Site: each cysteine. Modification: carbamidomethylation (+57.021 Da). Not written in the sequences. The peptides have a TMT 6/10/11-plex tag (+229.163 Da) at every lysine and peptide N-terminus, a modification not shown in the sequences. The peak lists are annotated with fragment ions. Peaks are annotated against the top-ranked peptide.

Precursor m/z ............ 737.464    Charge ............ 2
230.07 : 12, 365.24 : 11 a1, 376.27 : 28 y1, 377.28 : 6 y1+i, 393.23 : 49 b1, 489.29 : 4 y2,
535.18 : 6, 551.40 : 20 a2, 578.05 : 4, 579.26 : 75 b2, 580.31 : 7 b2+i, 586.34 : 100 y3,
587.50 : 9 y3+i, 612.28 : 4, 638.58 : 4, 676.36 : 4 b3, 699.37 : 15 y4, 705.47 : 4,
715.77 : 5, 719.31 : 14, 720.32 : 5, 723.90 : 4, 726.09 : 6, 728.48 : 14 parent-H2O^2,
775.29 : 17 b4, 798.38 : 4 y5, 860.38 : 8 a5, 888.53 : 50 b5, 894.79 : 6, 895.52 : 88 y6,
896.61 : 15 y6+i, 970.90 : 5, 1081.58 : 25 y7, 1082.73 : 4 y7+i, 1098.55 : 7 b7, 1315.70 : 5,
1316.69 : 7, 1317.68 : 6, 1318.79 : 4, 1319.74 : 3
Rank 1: YWPVIPLK
Est. probability: 99%
Modifications: only the fixed ones
Chemical formula: C69[13C]8H118N12[15N]2O14
Monoisotopic mass: 1472.9161 Da
Protein match: Gem-associated protein 8 (GEMIN8, Q9NWZ8)
Observed mass: 1472.913 Da

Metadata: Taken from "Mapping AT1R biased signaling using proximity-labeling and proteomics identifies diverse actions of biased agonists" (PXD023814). The sample was sourced from Homo sapiens. Conditions of this sample: material: cells (streptavidin-enriched proximity-labeled proteins); genotype: doxycycline-inducible AT1R-APEX overexpression; extract: biotin-streptavidin enrichment; method: TMT multiplexed labeling, Orbitrap. enzyme=trypsin. Fragment ions were generated by CID. MS2 resolution: low (0.5 m/z tolerance).